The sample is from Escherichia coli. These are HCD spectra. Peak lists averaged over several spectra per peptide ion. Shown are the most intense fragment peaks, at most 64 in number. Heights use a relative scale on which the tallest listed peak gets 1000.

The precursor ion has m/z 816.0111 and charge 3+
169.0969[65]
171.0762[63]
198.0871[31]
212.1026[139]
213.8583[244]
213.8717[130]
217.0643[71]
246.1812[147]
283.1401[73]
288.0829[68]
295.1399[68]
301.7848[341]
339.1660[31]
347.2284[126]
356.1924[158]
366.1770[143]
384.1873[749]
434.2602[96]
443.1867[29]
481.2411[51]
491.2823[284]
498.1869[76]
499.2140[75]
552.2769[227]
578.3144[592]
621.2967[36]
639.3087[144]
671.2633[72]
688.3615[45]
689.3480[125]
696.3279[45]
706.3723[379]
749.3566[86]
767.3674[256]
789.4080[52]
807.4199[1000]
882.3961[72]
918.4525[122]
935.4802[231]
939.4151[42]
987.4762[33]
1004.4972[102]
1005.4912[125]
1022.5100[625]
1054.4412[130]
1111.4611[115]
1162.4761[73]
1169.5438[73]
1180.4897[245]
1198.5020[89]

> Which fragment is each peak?
246.1812 is y2; 347.2284 is y3; 434.2602 is y4; 491.2823 is y5; 578.3144 is y6; 706.3723 is y7; 807.4199 is y8; 935.4802 is y9; 1022.5100 is y10; 1169.5438 is y11; 169.0969 is b2; 283.1401 is b3; 384.1873 is b4; 481.2411 is b5; 552.2769 is b6; 639.3087 is b7; 696.3279 is b8; 767.3674 is b9; 688.3615 is y7-H2O; 689.3480 is y7-NH3; 789.4080 is y8-H2O; 918.4525 is y9-NH3; 1004.4972 is y10-H2O; 1005.4912 is y10-NH3; 366.1770 is b4-H2O; 621.2967 is b7-H2O; 749.3566 is b9-H2O; 356.1924 is a4; 212.1026 is int. PN

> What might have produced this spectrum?
APNTPASGANGDGS(ph)M(ox)SQTQSGSTVK, 0.95

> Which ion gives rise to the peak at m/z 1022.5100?
m/z: 1022.5100 | Ion: y10 | Description: the last 10 residues (SQTQSGSTVK), charge 1+

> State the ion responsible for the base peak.
The signal at m/z 807.4199 corresponds to y8, namely the last 8 residues (TQSGSTVK), charge 1+.

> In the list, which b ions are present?
b2, b3, b4, b5, b6, b7, b8 and b9.

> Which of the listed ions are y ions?
y2, y3, y4, y5, y6, y7, y8, y9, y10 and y11.